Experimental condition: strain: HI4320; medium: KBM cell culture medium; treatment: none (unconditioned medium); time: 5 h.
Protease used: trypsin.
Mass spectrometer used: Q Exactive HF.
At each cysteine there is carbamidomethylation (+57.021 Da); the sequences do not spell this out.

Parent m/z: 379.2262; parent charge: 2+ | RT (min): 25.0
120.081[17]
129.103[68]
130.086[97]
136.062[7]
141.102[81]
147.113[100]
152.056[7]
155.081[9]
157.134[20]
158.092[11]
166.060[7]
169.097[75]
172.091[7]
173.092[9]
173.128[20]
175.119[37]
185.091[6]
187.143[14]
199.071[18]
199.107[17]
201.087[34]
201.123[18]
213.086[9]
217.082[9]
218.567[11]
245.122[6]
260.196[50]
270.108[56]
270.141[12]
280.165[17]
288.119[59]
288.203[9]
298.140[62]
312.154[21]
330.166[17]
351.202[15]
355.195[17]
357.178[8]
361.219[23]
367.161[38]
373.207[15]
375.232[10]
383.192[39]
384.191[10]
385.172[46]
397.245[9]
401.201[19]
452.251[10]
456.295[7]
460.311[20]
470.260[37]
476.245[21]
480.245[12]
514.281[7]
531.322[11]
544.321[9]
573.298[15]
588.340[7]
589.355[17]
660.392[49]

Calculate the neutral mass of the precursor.
It is 756.438 Da, since (m/z − 1.00728) × 2 gives that value.

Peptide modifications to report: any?
Negative.

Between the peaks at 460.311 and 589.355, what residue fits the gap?
The gap amounts to 129.044; the matching residue is glutamate (E) at residue mass 129.043.

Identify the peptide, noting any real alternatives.
  PAESLIK (99%)

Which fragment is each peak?
mz,ion
147.113,y1+
130.086,y1-NH3+
141.102,a2+
169.097,b2+
129.103,y1-H2O+
298.140,b3+
288.119,int AES
270.108,int AES-H2O
260.196,y2+
660.392,y6+
385.172,b4+
367.161,b4-H2O+
201.087,int AE
312.154,int ESL-H2O
460.311,y4+
173.128,int SL-CO
401.201,int AESL
201.123,int SL
199.071,int ES-H2O
330.166,int ESL
589.355,y5+
480.245,b5-H2O+
173.092,int AE-CO
217.082,int ES
357.178,a4+

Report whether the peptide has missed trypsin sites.
None present.